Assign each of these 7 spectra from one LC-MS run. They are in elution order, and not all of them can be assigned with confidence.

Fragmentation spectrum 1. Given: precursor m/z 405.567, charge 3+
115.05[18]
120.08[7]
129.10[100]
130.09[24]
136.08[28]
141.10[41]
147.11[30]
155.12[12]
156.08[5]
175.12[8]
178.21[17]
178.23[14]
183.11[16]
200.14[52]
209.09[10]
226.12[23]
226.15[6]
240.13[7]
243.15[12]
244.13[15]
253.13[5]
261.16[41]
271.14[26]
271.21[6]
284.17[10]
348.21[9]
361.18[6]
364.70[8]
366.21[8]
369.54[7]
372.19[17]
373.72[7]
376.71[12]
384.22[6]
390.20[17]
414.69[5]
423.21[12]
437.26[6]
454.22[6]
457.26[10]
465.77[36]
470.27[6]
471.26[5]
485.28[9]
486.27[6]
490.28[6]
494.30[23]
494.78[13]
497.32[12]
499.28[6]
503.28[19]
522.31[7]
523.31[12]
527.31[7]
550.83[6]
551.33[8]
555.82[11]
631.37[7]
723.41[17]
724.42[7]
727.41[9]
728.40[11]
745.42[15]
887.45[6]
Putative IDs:
  NLK(gg)NKIENK (50%)
  NLK(gg)NKLENK (50%)
Leucine and isoleucine cannot be told apart here.
Assigned peaks under the best match:
147.11,y1
261.16,y2
390.20,y3
503.28,y4
631.37,y5
745.42,y6
550.83,y8^2+
470.27,b3
129.10,y1-H2O
130.09,y1-NH3
243.15,y2-H2O
244.13,y2-NH3
372.19,y3-H2O
727.41,y6-H2O
728.40,y6-NH3
364.70,y6-NH3^2+
200.14,a2
485.28,int. K(gg)NK

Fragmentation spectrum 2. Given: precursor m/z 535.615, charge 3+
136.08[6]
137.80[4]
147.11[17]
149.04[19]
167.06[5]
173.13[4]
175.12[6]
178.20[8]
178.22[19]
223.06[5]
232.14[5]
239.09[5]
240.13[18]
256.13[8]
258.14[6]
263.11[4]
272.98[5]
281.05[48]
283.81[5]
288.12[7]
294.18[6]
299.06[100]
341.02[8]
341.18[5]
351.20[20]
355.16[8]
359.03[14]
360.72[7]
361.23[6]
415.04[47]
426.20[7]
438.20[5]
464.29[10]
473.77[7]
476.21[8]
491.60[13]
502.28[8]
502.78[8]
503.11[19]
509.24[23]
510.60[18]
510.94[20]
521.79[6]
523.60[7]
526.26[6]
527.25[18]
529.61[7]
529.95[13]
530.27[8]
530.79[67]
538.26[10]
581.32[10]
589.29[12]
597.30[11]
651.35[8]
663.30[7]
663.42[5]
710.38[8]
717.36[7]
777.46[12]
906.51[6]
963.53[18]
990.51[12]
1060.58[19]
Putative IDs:
  EKDATPGEK(gg)ALGFK (99%)
Formula: C70H113N19O24 | Share of listed intensity explained: 36% | Species: Homo sapiens
Assigned peaks:
147.11,y1
294.18,y2
351.20,y3
464.29,y4
777.46,y6
906.51,y7
963.53,y8
1060.58,y9
530.79,y9^2+
581.32,y10^2+
258.14,b2
521.79,y9-H2O^2+
240.13,b2-H2O
355.16,b3-H2O
426.20,b4-H2O
527.25,b5-H2O
529.61,parent-H2O^3+
529.95,parent-NH3^3+
256.13,int. TPG
288.12,int. DAT
526.26,int. PGEK(gg)
597.30,int. PGEK(gg)A
710.38,int. PGEK(gg)AL

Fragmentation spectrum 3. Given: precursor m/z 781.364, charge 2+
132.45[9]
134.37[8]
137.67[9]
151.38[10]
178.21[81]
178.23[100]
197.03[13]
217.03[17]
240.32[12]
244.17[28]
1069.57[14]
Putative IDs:
  M(ox)EESFSSK(gg)YVPK (60%)
Assigned peaks:
244.17,y2
1069.57,y8

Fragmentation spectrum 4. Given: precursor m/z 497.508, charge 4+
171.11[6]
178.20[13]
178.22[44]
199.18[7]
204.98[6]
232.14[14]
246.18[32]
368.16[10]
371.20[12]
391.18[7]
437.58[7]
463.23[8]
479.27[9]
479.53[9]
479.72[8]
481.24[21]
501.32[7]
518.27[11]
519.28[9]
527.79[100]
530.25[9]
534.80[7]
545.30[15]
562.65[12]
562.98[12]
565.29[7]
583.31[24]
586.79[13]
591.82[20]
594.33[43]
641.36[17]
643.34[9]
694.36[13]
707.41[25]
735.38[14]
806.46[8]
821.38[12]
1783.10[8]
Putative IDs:
  AGK(gg)FPSLLTHNENM(ox)VAK (90%)
Formula: C86H139N25O27S | Share of listed intensity explained: 14% | Species: Homo sapiens
Assigned peaks:
821.38,y7
479.72,y8^2+
530.25,y9^2+
586.79,y10^2+
735.38,y13^2+
371.20,b3
518.27,b4
643.34,y6-CH4SO

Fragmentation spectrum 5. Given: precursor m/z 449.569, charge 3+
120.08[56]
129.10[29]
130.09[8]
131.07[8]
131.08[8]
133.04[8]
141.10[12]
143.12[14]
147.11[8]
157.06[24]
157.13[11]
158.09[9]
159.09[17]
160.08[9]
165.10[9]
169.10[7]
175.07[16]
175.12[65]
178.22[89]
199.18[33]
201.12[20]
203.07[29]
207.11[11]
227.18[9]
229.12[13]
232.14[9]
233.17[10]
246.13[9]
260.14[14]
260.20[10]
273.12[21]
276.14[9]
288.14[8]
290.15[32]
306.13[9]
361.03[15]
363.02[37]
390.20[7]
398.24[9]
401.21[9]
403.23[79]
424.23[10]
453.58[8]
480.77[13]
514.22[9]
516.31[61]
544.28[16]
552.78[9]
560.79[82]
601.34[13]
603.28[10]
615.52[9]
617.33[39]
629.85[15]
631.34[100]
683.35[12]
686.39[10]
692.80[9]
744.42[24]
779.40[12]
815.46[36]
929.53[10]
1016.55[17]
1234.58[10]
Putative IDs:
  SDSK(gg)ALDLLDR (99%)
Formula: C55H95N17O22 | Share of listed intensity explained: 37% | Species: Homo sapiens
Assigned peaks:
175.12,y1
290.15,y2
403.23,y3
516.31,y4
631.34,y5
744.42,y6
815.46,y7
203.07,b2
603.28,b5
158.09,y1-NH3
273.12,y2-NH3
514.22,b4-H2O
175.07,a2
401.21,int. SK(gg)A

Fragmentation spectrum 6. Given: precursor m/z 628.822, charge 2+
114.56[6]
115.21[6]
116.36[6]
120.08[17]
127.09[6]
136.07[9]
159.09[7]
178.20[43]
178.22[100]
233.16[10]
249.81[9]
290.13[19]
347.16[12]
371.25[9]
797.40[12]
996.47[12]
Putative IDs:
  IK(gg)FMYLGPSS (90%)
Formula: C58H89N13O16S | Share of listed intensity explained: 24% | Species: Homo sapiens
Assigned peaks:
290.13,y3
347.16,y4
797.40,b5
120.08,Imm-F
136.07,Imm-Y

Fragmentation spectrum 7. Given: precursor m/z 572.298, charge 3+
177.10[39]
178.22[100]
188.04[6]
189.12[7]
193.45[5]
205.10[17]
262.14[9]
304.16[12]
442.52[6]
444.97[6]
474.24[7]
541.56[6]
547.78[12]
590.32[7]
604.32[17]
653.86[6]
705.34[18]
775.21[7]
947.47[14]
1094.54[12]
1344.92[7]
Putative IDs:
  GFGFVLFK(gg)DAASVDK (99%)
Formula: C80H119N19O23 | Share of listed intensity explained: 53% | Species: Homo sapiens
Assigned peaks:
262.14,y2
590.32,y6
705.34,y7
947.47,y8
474.24,y8^2+
1094.54,y9
547.78,y9^2+
604.32,y10^2+
653.86,y11^2+
205.10,b2
177.10,a2
304.16,int. GFV

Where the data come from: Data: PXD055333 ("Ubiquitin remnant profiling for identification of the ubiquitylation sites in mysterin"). Sample: Homo sapiens. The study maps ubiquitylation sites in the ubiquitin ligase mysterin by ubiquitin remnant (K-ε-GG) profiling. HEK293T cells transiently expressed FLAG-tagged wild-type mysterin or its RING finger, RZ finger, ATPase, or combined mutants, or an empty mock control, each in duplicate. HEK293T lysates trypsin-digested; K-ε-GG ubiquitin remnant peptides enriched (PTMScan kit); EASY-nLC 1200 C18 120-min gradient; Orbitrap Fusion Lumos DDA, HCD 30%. Experimental condition: strain: HEK293T; material: cells; genotype: mysterin ATPase mutant (K2426A/K2775A) overexpression; extract: K-ε-GG ubiquitin remnant peptide enrichment. The peptides come from proteins digested with trypsin. Mass spectrometer Orbitrap Fusion Lumos, fragmentation HCD.